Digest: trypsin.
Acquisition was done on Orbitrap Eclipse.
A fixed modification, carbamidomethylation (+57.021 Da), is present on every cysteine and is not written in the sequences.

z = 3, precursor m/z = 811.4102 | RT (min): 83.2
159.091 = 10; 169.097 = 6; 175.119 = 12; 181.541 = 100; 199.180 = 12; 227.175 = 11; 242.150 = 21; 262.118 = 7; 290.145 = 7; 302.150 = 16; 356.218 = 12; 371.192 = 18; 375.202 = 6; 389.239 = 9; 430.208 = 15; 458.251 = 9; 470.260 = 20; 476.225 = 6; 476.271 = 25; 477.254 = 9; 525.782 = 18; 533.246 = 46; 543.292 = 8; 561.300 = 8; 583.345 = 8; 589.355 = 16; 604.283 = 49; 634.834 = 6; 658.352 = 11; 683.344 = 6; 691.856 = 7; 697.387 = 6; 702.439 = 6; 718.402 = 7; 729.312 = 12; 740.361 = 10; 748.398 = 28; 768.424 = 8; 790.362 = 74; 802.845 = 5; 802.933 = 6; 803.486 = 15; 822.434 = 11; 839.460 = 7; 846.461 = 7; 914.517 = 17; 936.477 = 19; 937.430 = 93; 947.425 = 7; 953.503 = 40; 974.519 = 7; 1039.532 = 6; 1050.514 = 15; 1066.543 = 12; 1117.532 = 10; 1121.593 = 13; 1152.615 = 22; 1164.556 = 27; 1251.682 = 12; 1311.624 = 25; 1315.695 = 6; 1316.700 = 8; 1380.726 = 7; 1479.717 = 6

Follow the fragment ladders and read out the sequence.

The precursor appears at m/z 811.4102 with charge 3+; its neutral mass is 2431.209 Da.

y ions in order from the C-terminus, measured from water plus a proton (19.018):
y1 175.119: +156.101 = R
y2 290.145: +115.026 = D
y3 476.225: +186.080 = W
y4 533.246: +57.021 = G
y5 604.283: +71.037 = A
y6 790.362: +186.079 = W
y7 937.430: +147.068 = F
y8 1050.514: +113.084 = L/I
y9 1164.556: +114.042 = N
y10 1311.624: +147.068 = F
y12 1479.717: +168.093 = a gap, perhaps A + P
Going from the last y ion to the whole peptide (MH+): 952.50 = an unassigned stretch

We read the b series from the N-terminus, starting from a proton (1.007):
b2 227.175: +226.168 = tentatively L/I + L/I
b3 356.218: +129.043 = E
b5 583.345: +227.127 = a gap, perhaps A + R, or L/I + N, or Q + V
b6 697.387: +114.042 = N
b7 768.424: +71.037 = A
b8 839.460: +71.036 = A
b9 953.503: +114.043 = N
b11 1121.593: +168.090 = a gap, perhaps A + P

Partial sequence: <gap 226.168>E<gap 227.127>NAAN<gap 168.090>FNLFWAGWDR. Any L could be I.

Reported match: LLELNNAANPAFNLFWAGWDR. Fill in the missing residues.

The gap of 226.168 is LL, calculated 226.168.
The gap of 227.127 is LN, calculated 227.127.
The gap of 168.090 is PA, calculated 168.090.
Total: 2431.207 Da calculated, 2431.209 Da from the precursor.

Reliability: 0.98
Assigned peaks: y7 937.430; y6 790.362; y5 604.283; y4 533.246; b9 953.503; y9 1164.556; y10 1311.624; int LELN 470.260; b9-NH3 936.477; int NPAF 430.208; y8 1050.514; b11 1121.593; a2 199.180; y1 175.119; b3 356.218; b2 227.175; b8-NH3 822.434; Imm-W 159.091; y12(2+) 740.361; int PAFNL 543.292; b7 768.424; b5 583.345; b8 839.460; int FN 262.118; y2 290.145; y3 476.225; int FNL 375.202; b6 697.387; y12 1479.717; int PA 169.097